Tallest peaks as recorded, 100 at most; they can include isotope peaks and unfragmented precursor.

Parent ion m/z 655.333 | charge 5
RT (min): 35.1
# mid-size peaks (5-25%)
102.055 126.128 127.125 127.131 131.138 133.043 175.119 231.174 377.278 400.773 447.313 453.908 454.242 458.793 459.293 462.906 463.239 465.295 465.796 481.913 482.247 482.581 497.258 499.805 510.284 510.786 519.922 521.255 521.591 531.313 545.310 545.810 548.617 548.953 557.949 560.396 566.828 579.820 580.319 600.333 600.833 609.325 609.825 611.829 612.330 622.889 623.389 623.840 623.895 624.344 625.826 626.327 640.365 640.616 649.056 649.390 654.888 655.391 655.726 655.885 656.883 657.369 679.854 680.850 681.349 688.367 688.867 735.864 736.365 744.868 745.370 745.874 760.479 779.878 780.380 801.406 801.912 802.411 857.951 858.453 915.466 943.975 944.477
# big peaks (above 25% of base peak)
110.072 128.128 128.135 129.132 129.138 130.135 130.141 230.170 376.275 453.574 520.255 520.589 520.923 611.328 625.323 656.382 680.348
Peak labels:
mz,ion
376.28,y1
447.31,y2
560.40,y3
760.48,y5
458.79,y6++
600.33,y9++
680.35,y10++
744.87,y11++
801.41,y12++
857.95,y13++
915.47,y14++
943.98,y15++
400.77,b3++
465.30,b4++
545.31,b5++
625.32,b6++
462.91,b7+++
481.91,b8+++
779.88,b9++
520.26,b9+++
557.95,b10+++
735.86,y11-H2O++
102.06,Imm-E
110.07,Imm-H
133.04,Imm-C(cam)
230.17,tag ion
126.13,reporter
127.13,reporter
127.13,reporter
128.13,reporter
128.14,reporter
129.13,reporter
129.14,reporter
130.14,reporter
130.14,reporter
131.14,reporter
231.17,tag ion 13C
377.28,y1 13C
459.29,y6++ 13C
463.24,b7+++ 13C
465.80,b4++ 13C
482.25,b8+++ 13C
482.58,b8+++ 13C2
520.59,b9+++ 13C
520.92,b9+++ 13C2
521.26,b9+++ 13C3
545.81,b5++ 13C
600.83,y9++ 13C
625.83,b6++ 13C
626.33,b6++ 13C2
680.85,y10++ 13C
681.35,y10++ 13C2
736.37,y11-H2O++ 13C
745.37,y11++ 13C
745.87,y11++ 13C2
780.38,b9++ 13C
801.91,y12++ 13C
802.41,y12++ 13C2
858.45,y13++ 13C
944.48,y15++ 13C
Possible sequences:
#1 [TMT6plex]-VNK[TMT6plex]EC[Carbamidomethyl]C[Carbamidomethyl]HGDLLEC[Carbamidomethyl]AD[Dehydrated]DRAELAK[TMT6plex] | 70%
#2 [TMT6plex]-VNK[TMT6plex]EC[Carbamidomethyl]C[Carbamidomethyl]HGDLLEC[Carbamidomethyl]ADD[Dehydrated]RAELAK[TMT6plex] | 20%
The peaks do not settle the modification site.
Source protein: Albumin (Alb, P07724)
Position in protein: 265-286
Neutral mass: 3271.629 Da

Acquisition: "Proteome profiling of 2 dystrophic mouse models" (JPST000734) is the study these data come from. Origin (species): Mus musculus. Conditions of this sample: strain: C57BL/6 background; material: tibialis anterior muscle; health: mixed: healthy and Duchenne muscular dystrophy models; multiplexed genotypes: wild type, mdx, mdx52 (3 mice each); fraction: IEF fraction 57. Protease used: trypsin. Setup: Q Exactive, HCD.